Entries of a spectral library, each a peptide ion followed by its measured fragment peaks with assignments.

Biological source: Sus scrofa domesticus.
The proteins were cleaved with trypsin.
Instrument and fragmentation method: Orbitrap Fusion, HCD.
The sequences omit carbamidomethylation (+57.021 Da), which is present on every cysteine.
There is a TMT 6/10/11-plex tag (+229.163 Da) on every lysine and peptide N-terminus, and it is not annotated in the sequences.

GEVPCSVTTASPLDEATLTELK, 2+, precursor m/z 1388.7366
138.055 [23]
173.149 [28]
173.491 [325]
173.500 [37]
183.149 [23]
188.160 [26]
230.095 [20] "int. PC-CO"
230.170 [382] "whole tag"
258.090 [86] "int. PC"
259.197 [31] "a1"
287.191 [82] "b1"
326.170 [42] "int. EVP"
327.112 [34] "int. PCS-H2O"
345.122 [77] "int. PCS"
376.275 [370] "y1"
388.239 [194] "a2"
416.201 [33]
416.234 [999] "b2"
426.180 [63]
444.191 [47] "int. VPCS"
455.212 [42] "int. PLDE"
486.305 [21]
487.307 [378] "a3"
489.322 [30]
489.359 [232] "y2"
514.298 [19]
515.302 [798] "b3"
527.229 [31]
545.240 [21] "int. PCSVT"
609.286 [36]
612.352 [31] "b4"
618.401 [158] "y3"
628.278 [20]
681.301 [21]
719.449 [201] "y4"
744.389 [48] "a5"
772.384 [94] "b5"
831.422 [47] "a6"
832.531 [122] "y5"
841.412 [20] "b6-H2O"
842.421 [22]
859.416 [158] "b6"
930.489 [67] "a7"
933.579 [85] "y6"
958.484 [144] "b7"
1004.614 [76] "y7"
1022.832 [19]
1059.530 [79] "b8"
1132.588 [22] "a9"
1133.658 [87] "y8"
1143.572 [20]
1160.580 [53] "b9"
1161.568 [23]
1213.608 [40] "b10-H2O"
1231.618 [82] "b10"
1248.682 [23] "y9"
1318.653 [62] "b11"
1380.226 [45] "p-NH3^2+"
1458.819 [37] "y11"
1459.826 [54] "y11 isotope"
1512.892 [19]
1545.854 [30] "y12"
1606.299 [22]
1766.180 [20]
Estimated probability: 99%

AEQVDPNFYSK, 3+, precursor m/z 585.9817
110.071 [249]
120.081 [247] "Imm-F"
136.076 [120] "Imm-Y"
149.556 [68]
149.567 [44]
157.133 [50]
159.092 [53]
167.081 [44]
173.149 [44]
175.119 [127]
175.156 [55]
176.159 [72]
188.159 [72]
212.103 [160]
213.087 [49]
230.170 [999] "whole tag"
248.180 [458]
301.207 [53] "b1"
301.243 [192]
314.149 [48]
329.238 [212]
343.254 [85]
365.238 [54]
367.228 [49]
376.275 [334] "y1"
430.249 [107] "b2"
443.792 [184]
447.276 [42]
456.338 [40]
463.307 [347] "y2"
473.327 [77]
487.307 [79]
500.849 [191]
523.832 [64]
525.272 [44]
528.826 [50]
530.311 [47] "a3"
530.350 [94]
537.830 [80]
538.339 [51]
541.317 [46]
558.308 [285] "b3"
559.325 [119]
574.358 [48]
579.349 [81]
588.353 [69]
595.335 [46]
607.895 [79]
626.370 [214] "y3"
629.380 [53] "a4"
657.375 [83] "b4"
672.411 [47]
679.378 [40]
688.340 [51]
696.406 [118]
700.453 [61]
713.936 [224]
755.410 [72]
772.402 [425] "b5"
799.487 [49]
799.989 [79]
983.496 [68] "b7"
1269.730 [44]
1270.735 [45]
Estimated probability: 99%

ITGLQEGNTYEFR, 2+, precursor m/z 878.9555
116.070 [43]
120.081 [64] "Imm-F"
136.075 [116] "Imm-Y"
158.092 [100] "y1-NH3"
167.959 [40]
173.150 [54]
173.486 [76]
173.495 [527]
175.118 [252] "y1"
175.155 [48]
176.159 [52]
188.159 [53]
190.096 [54]
229.166 [62]
230.170 [999] "whole tag"
248.181 [53]
255.109 [44]
258.885 [43]
293.113 [47] "int. YE"
305.160 [147] "y2-NH3"
315.258 [432] "a1"
322.187 [450] "y2"
343.253 [545] "b1"
359.416 [40]
381.375 [40]
444.300 [193] "b2"
470.491 [48]
501.323 [187] "b3"
509.603 [50]
522.347 [41]
550.297 [43]
563.308 [81]
572.312 [55]
586.411 [111] "a4"
614.406 [201] "b4"
629.348 [89]
629.549 [71]
646.194 [47]
674.226 [47]
705.012 [45]
735.451 [53]
742.464 [259] "b5"
780.738 [51]
783.150 [43]
785.936 [94]
786.689 [49]
833.010 [41]
843.504 [53]
846.977 [110]
856.939 [123]
869.951 [47] "p-H2O^2+"
870.446 [96] "p-NH3^2+"
871.504 [154] "b6"
886.403 [254] "y7"
928.528 [83] "b7"
977.589 [42]
1015.447 [91] "y8"
1016.449 [109] "y8 isotope"
1042.565 [63] "b8"
1143.495 [93] "y9"
1313.609 [79] "y11"
1414.649 [149] "y12"
1415.654 [152] "y12 isotope"
1599.778 [81]
Estimated probability: 99%

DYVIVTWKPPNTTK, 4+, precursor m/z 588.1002
110.071 [522]
120.081 [128]
136.076 [91] "Imm-Y"
159.091 [135] "Imm-W"
173.493 [304]
175.119 [203]
183.149 [139]
230.170 [999] "whole tag"
235.119 [89]
248.180 [336]
276.167 [135]
329.238 [82]
345.197 [196] "b1"
365.239 [175]
376.275 [367] "y1"
386.260 [140]
419.242 [80]
433.297 [147]
443.763 [228] "y6^2+"
476.246 [148]
477.323 [119] "y2"
480.265 [89] "a2"
489.287 [148]
490.281 [161]
504.333 [122]
508.260 [344] "b2"
543.333 [225]
578.370 [87] "y3"
579.332 [161] "a3"
591.272 [167]
591.332 [87]
601.686 [66]
602.370 [142]
607.328 [723] "b3"
612.355 [111]
622.391 [146] "y7^2+"
626.852 [82]
627.346 [139]
630.364 [435]
645.391 [158] "int. TWK"
667.907 [70]
683.393 [80]
692.413 [85] "y4"
697.058 [109]
697.392 [180]
704.356 [97]
715.441 [91]
720.411 [529] "b4"
724.391 [206]
732.433 [99] "b8^2+"
737.909 [78]
743.447 [175]
765.954 [112] "y9^2+"
787.445 [88]
789.464 [206] "y5"
791.388 [107]
819.479 [156] "b5"
828.963 [70]
838.469 [78]
844.420 [141]
886.517 [422] "y6"
888.498 [67]
892.435 [139]
902.519 [80] "b6-H2O"
Estimated probability: 99%

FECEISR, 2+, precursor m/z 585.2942
101.071 [48]
102.055 [101] "Imm-E"
110.071 [417]
112.087 [39] "Imm-R-NH3"
120.081 [93] "Imm-F"
133.043 [48] "Imm-C(cam)"
136.075 [141]
138.055 [63]
141.102 [62]
150.066 [37]
156.123 [45]
158.092 [93] "y1-NH3"
158.136 [52]
171.076 [53]
173.150 [82]
173.488 [471]
173.498 [480]
175.119 [459] "y1"
186.153 [65]
188.159 [86]
197.610 [38]
203.122 [48]
226.117 [51]
230.170 [782] "whole tag"
245.124 [88] "y2-NH3"
248.181 [999]
272.069 [49]
290.080 [77]
320.113 [46]
335.148 [58]
349.243 [67] "a1"
365.240 [90]
375.235 [71] "y3"
376.276 [241]
377.238 [63] "b1"
402.255 [83]
414.383 [49]
415.920 [56]
444.273 [63]
451.268 [56]
481.838 [88]
482.126 [93]
506.279 [81] "b2"
516.298 [269]
525.171 [58]
525.989 [49]
575.193 [65]
575.302 [86]
576.292 [64] "p-H2O^2+"
634.371 [64]
634.539 [109]
634.700 [63]
666.312 [112] "b3"
691.185 [50]
692.493 [52]
728.110 [67]
766.399 [56]
767.357 [96] "a4"
793.349 [67] "y6"
795.353 [334] "b4"
908.442 [94] "b5"
1011.455 [91]
1012.457 [242]
1014.465 [261]
Estimated probability: 99%